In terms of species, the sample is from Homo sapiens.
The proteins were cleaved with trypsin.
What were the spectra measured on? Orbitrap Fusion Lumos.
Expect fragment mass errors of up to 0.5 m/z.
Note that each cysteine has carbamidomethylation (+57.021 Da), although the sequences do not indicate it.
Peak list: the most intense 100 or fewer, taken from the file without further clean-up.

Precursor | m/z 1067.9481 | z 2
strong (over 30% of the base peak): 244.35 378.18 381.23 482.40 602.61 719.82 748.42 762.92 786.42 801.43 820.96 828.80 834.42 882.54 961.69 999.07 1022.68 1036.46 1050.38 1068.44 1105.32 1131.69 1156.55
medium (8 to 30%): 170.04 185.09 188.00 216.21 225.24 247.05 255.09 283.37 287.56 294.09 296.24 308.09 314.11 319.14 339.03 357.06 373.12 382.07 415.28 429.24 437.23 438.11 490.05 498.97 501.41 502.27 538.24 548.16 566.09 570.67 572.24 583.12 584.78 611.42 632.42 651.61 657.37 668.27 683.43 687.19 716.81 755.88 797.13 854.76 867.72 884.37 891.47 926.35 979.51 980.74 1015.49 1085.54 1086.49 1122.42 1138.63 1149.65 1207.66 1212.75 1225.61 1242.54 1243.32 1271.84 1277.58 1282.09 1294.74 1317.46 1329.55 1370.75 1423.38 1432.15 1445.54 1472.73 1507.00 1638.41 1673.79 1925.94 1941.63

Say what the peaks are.
294.09: y2 +FK
381.23: y3 +S
482.40: y4 +T
611.42: y5 +E
1085.54: y9
1156.55: y10 +A
748.42: y13++ +HSD
834.42: y15++ +GD
339.03: b3 +(-17.03)-QNL
979.51: b9
1050.38: b10 +A
1423.38: b13 +PM(+15.99)E
762.92: b14++ +T
1277.58: b12-NH3
1086.49: y9 M+1

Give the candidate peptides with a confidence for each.
1. (-17.03)-QNLEGDHSDAPM(+15.99)ETETSFK (98%)

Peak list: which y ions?
y2, y3, y4, y5, y9, y10, y13 and y15.

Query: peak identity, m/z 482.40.
m/z 482.40 = y4; the last 4 residues (TSFK), charge 1+.

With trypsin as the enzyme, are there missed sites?
Zero.